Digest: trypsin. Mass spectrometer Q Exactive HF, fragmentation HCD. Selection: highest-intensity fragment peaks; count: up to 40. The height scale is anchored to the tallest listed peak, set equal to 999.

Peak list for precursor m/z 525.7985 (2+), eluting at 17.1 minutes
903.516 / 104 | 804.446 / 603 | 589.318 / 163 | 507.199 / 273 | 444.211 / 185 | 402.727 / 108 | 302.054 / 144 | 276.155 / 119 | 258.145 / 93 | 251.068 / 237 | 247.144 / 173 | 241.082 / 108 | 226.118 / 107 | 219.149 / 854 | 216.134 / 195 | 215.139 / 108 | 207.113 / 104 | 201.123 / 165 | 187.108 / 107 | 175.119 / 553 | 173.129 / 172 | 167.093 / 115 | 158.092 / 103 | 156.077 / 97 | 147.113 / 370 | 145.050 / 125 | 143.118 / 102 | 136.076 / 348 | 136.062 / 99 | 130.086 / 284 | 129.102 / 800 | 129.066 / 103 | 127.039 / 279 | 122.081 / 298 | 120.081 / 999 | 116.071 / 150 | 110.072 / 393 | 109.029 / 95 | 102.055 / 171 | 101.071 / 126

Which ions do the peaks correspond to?
147.113 y1 +K | 276.155 y2 +E | 589.318 y5 +LAE | 804.446 y7 +SK | 402.727 y7 2+ | 903.516 y8 +V | 247.144 b2 +FV | 129.102 y1-H2O | 130.086 y1-NH3 | 258.145 y2-H2O | 219.149 a2 | 102.055 immonium E | 120.081 immonium F

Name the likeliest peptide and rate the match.
FVSKLAEEK [98%]

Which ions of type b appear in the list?
b2.

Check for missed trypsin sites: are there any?
The count is 1, after K4.

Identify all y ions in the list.
y1, y2, y5, y7 and y8.